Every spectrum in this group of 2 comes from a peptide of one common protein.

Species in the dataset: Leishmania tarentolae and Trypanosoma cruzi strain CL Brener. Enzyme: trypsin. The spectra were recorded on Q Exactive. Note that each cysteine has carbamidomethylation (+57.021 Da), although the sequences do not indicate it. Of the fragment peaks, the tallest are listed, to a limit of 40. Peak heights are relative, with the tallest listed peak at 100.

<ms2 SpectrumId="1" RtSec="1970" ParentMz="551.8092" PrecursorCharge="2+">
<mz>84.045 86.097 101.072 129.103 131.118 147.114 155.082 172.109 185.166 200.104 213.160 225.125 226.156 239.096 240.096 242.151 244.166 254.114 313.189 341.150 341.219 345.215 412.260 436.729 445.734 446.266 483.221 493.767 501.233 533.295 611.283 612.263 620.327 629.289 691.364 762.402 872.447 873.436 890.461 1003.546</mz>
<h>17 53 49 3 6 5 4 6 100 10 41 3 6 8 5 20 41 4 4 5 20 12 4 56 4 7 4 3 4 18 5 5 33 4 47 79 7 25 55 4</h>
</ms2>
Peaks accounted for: 147.114 [y1], 244.166 [y2], 345.215 [y3], 446.266 [y4], 533.295 [y5], 620.327 [y6], 691.364 [y7], 762.402 [y8], 890.461 [y9], 445.734 [y9++], 1003.546 [y10], 213.160 [b2], 341.219 [b3], 412.260 [b4], 129.103 [y1-H2O], 226.156 [y2-H2O], 872.447 [y9-H2O], 873.436 [y9-NH3], 436.729 [y9-H2O++], 493.767 [y10-NH3++], 185.166 [a2], 172.109 [int QA-CO], 200.104 [int QA], 242.151 [int LQ], 313.189 [int LQA], 84.045 [immonium Q-NH3], 86.097 [immonium L/I], 101.072 [immonium Q]
Candidate peptides: {"VLQAASSTTPK": "firm"}

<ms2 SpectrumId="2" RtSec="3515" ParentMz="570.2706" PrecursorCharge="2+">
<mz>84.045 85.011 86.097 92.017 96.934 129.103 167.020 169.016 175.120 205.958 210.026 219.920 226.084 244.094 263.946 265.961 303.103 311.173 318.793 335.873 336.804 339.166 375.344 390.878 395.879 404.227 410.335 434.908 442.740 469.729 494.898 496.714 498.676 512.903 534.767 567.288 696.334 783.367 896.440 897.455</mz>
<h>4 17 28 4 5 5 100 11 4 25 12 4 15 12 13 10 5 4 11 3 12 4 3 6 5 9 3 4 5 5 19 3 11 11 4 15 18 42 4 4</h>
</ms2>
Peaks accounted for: 175.120 [y1], 404.227 [y3], 567.288 [y4], 696.334 [y5], 783.367 [y6], 244.094 [b2], 226.084 [b2-H2O], 339.166 [b3-H2O], 84.045 [immonium E-H2O], 86.097 [immonium L/I]
Candidate peptides: {"ENLSEYTQR": "firm"}

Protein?
Translation initiation factor, putative (Tc00.1047053511303.60, Q4DSL1, Trypanosoma cruzi).

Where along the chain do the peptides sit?
VLQAASSTTPK (317-327), ENLSEYTQR (598-606).

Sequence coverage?
They cover 20 of 696 residues (3%).